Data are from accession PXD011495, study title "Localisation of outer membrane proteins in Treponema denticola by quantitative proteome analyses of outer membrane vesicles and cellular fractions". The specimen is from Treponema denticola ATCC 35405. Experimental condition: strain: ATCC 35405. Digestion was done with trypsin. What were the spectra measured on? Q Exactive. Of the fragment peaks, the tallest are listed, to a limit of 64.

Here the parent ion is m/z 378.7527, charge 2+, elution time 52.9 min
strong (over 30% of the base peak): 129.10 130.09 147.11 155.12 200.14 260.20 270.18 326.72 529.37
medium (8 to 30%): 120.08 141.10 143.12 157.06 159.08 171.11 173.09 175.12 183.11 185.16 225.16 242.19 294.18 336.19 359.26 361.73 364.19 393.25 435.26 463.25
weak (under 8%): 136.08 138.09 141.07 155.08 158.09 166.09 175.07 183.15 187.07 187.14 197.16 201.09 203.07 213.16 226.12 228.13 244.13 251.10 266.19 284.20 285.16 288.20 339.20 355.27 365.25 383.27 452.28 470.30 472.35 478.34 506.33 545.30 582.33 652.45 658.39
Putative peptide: NIGLVIK (0.99)
Mods: none; Chemical formula: C35H65N9O9; Monoisotopic mass: 755.4905 Da; Mass error: +0.4 ppm; Explained intensity: 49%; Cleavages seen: 5 of 6; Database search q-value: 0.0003; Protein: AAA+ ATPase domain-containing protein (TDE_0582, Q73Q62); Protein positions: 13-19; Protein's organism: Treponema denticola; Order not shown by the fragments: N1-I2
Peak assignments: a2 = 200.14, y1-H2O = 129.10, y1 = 147.11, int GLV = 270.18, y2 = 260.20, y1-NH3 = 130.09, y5 = 529.37, y3 = 359.26, y2-H2O = 242.19, b2 = 228.13, int IGL = 284.20, int IGLV = 383.27, y4 = 472.35, b3 = 285.16